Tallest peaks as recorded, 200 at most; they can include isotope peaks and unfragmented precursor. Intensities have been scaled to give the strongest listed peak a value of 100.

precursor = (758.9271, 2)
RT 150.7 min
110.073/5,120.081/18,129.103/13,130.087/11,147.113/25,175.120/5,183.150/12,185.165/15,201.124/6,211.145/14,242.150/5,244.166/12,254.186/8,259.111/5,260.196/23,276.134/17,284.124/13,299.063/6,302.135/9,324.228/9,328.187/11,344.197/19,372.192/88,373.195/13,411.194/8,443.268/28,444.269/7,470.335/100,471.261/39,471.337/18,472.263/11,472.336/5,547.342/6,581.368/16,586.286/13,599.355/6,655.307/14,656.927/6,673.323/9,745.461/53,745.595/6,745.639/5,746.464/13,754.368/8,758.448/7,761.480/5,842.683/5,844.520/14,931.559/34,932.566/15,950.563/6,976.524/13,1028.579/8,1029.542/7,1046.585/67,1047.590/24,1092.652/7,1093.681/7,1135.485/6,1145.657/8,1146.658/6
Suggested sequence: [Gln->pyro-Glu]-QFLVDSVFQPILK (prob. 99%)
PTMs: cyclisation to pyroglutamate on the N-terminus; Calculated monoisotopic mass: 1515.8337 Da; Explained intensity: 83%; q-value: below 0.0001; Protein match: Midasin (Mdn1, A2ANY6); Protein positions: 5260-5272; Stretches of unproven order: Q1-F2, F8-Q9, P10-I11
Labelled peaks: immonium F = 120.081 | y1-H2O = 129.103 | y1-NH3 = 130.087 | y1 = 147.113 | PI-CO internal = 183.150 | PI internal = 211.145 | b2 = 259.111 | y2 = 260.196 | FQ internal = 276.134 | VDS-H2O internal = 284.124 | VDS internal = 302.135 | PIL internal = 324.228 | LVD internal = 328.187 | a3 = 344.197 | b3 = 372.192 | b3 iso1 = 373.195 | a4 = 443.268 | a4 iso1 = 444.269 | y4 = 470.335 | b4 = 471.261 | y4 iso1 = 471.337 | b4 iso1 = 472.263 | y4 iso2 = 472.336 | y5-NH3 = 581.368 | b5 = 586.286 | b6-H2O = 655.307 | b6 = 673.323 | y6 = 745.461 | y6 iso1 = 746.464 | b7-H2O = 754.368 | y7 = 844.520 | y8 = 931.559 | y8 iso1 = 932.566 | y9-H2O = 1028.579 | y9 = 1046.585 | y9 iso1 = 1047.590 | y10 = 1145.657 | y10 iso1 = 1146.658

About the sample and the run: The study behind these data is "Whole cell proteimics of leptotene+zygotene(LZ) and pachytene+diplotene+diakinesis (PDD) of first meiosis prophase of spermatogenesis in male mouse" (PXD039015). This sample is of Mus musculus origin. The study asks how L-2-hydroxyglutarate made by the testis-specific lactate dehydrogenase C affects centromeres and heterochromatin during male meiosis. This dataset compares whole-cell proteomes of FACS-sorted leptotene/zygotene cells with pachytene/diplotene/diakinesis germ cells from reporter mouse testes, with five to six replicates per stage. FACS-sorted germ cells lysed in 5% SDS, reduced, alkylated, trypsin digested on S-Trap, StageTip desalted; nanoLC C18 120-min gradient, Q Exactive Plus data-dependent HCD top15, label-free quantification. The digestion used trypsin. Mass spectrometer: Q Exactive Plus. Fragmentation method: HCD.